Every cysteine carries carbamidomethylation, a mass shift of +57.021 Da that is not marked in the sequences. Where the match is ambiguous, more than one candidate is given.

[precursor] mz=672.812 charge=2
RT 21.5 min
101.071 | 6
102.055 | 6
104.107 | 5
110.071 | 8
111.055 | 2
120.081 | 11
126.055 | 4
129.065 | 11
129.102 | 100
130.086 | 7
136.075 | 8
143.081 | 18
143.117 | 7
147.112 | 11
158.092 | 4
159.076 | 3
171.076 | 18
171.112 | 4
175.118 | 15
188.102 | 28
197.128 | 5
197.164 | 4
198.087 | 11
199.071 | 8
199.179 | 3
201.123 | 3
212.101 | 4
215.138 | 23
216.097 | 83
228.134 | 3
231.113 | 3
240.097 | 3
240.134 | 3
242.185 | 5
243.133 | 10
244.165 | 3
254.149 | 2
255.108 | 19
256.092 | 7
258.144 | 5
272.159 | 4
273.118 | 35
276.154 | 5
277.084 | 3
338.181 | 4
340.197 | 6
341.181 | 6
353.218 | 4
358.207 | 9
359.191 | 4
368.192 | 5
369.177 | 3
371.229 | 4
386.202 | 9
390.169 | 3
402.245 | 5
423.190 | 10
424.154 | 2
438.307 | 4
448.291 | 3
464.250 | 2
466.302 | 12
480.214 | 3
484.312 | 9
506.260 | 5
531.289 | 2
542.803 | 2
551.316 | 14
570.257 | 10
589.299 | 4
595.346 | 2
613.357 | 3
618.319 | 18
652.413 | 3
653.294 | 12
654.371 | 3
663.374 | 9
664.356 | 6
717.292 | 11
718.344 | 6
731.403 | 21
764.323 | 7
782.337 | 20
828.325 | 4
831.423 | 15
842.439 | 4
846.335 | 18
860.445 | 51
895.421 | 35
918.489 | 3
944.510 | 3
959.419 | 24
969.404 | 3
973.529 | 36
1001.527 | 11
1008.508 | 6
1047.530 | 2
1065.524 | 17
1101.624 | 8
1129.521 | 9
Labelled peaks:
y(1)-H2O	129.102
b(2)	216.097
y(7)-CH4SO	895.421
b(3)	273.118
a(2)	188.102
y(7)	959.419
y(6)-CH4SO	782.337
b(3)-H2O	255.108
y(6)	846.335
y(9)-CH4SO	1065.524
y(5)-CH4SO	653.294
y(1)	147.112
y(5)	717.292
imm. F	120.081
b(2)-H2O	198.087
y(3)	423.190
y(4)	570.257
b(4)	386.202
y(9)	1129.521
a(4)	358.207
b(2)-NH3	199.071
y(1)-NH3	130.086
b(3)-NH3	256.092
imm. E	102.055
y(8)-CH4SO	1008.508
y(2)	276.154
y(4)-CH4SO	506.260
b(4)-H2O	368.192
y(2)-H2O	258.144
y(3)-CH4SO	359.191
y(6)-H2O	828.325
TGI internal	272.159
IEM[Oxidation] internal	390.169
y(7)²⁺	480.214
b(4)-NH3	369.177
EM[Oxidation]F internal	424.154
TGI-H2O internal	254.149
Proposed sequence: NTGIIEM[Oxidation]FM[Oxidation]EK [very high]
Backbone bonds with an ion: 9 of 10; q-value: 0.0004; From protein: Myomesin-1 (Myom1, Q62234); Residues: 1279-1289; Taxon: Mus musculus; Observed mass: 1343.609 Da; Stretches of unproven order: N1-T2

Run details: Derived from Mus musculus. The sample: genotype: wild type; treatment: anti-MCCA antibody pull-down. The proteins had been digested by trypsin. MS2 spectra: HCD, acquired on Q Exactive.